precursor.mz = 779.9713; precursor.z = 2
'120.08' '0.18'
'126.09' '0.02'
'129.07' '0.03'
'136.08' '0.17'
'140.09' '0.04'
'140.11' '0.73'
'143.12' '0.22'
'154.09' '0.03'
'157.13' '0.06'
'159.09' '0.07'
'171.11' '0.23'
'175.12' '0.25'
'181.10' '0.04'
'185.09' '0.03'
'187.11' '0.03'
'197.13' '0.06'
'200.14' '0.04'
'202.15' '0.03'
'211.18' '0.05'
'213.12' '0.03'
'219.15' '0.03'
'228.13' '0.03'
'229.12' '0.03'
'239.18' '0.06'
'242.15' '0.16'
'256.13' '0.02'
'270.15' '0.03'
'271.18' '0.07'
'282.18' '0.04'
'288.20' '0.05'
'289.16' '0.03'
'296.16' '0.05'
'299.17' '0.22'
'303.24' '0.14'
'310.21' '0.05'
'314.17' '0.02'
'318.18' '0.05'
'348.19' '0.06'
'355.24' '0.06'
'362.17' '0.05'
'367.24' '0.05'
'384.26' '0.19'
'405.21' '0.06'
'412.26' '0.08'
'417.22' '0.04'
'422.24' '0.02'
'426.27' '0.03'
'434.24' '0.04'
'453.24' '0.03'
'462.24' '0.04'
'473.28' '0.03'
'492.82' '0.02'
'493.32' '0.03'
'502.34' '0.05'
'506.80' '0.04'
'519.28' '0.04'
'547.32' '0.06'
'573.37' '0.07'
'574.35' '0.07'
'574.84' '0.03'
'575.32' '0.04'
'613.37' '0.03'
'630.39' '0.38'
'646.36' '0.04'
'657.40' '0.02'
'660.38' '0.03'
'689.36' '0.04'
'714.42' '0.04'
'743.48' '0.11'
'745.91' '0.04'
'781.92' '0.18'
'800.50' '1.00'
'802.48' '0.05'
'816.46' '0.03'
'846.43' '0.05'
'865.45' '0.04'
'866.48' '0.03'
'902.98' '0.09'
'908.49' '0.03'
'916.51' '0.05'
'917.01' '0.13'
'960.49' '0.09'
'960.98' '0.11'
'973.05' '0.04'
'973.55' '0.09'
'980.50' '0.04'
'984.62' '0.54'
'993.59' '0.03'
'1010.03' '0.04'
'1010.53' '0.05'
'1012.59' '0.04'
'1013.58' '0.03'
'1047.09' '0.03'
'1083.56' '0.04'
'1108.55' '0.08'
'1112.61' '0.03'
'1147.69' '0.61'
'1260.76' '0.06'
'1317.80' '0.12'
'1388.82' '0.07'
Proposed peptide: GIAGLYK(prop)GLGATLLR
ID confidence: strong, 90%
PTMs: propionylation on K7
Calculated monoisotopic mass: 1557.9243 Da
Matched intensity: 55%
Backbone bonds with an ion: 12 of 14
Organism: Homo sapiens
Neutral mass: 1557.928 Da
Residues the ladder does not order: G1-I2, T12-L13
Peaks accounted for:
y8+: 800.50
y10+: 1147.69
y9+: 984.62
y6+: 630.39
y1+: 175.12
b2+: 171.11
b4+: 299.17
a2+: 143.12
y3-NH3+: 384.26
Y immonium: 136.08
b3+: 242.15
y12+: 1317.80
y7+: 743.48
b5+: 412.26
y13+: 1388.82
y5+: 573.37
y2-NH3+: 271.18
int. K(prop)GL: 355.24
y11+: 1260.76
a6+: 547.32
int. YK(prop)G: 405.21
int. YK(prop): 348.19
y4+: 502.34
y2+: 288.20
b6+: 575.32
int. AG: 129.07
int. GLG: 228.13
y6-NH3+: 613.37
b8+: 816.46
y9++: 492.82

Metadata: Species: Homo sapiens. Experimental condition: strain: U2OS; material: cells (histone gel bands from total extract). The peptides result from digestion with trypsin. The mass spectrometer used was Q Exactive HF, with HCD as the fragmentation method.